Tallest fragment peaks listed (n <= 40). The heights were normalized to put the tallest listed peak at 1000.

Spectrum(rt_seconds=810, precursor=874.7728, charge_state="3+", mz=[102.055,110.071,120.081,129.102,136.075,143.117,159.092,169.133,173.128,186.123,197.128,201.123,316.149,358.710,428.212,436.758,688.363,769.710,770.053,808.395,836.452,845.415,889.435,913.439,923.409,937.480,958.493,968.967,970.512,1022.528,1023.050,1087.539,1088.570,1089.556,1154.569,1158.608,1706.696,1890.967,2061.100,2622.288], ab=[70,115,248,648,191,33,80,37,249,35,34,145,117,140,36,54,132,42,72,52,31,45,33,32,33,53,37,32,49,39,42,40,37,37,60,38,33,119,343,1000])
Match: SLDMDGIIAEVRAQYEDIANRSR, probability 0.90
Formula: C109H180N34O39S; Calculated monoisotopic mass: 2621.2868 Da; Mass error: +3.7 ppm; Intensity explained: 55%; Cleavages seen: 7 of 22; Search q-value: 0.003; Taxon: Mus musculus; Measured neutral mass: 2621.297 Da; Residues whose order the peaks leave open: S1-L2, G6-I7, A9-D17, I18-R23
Annotated peaks: 102.055 (Imm-E), 136.075 (Imm-Y), 173.128 (a2), 201.123 (b2), 316.149 (b3), 358.710 (y6++), 845.415 (b8), 889.435 (y15++), 937.480 (y16-NH3++), 1022.528 (y18-NH3++), 1088.570 (y19++), 1890.967 (y16), 2061.100 (y18), 2622.288 (prec)

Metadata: The sample was prepared from Mus musculus. Experimental condition: extract: 80% acetonitrile supernatant, HLB solid phase extraction, reduced and alkylated peptides. Keep in mind that nobody digested this sample with a protease before measuring it. Recorded on Q Exactive.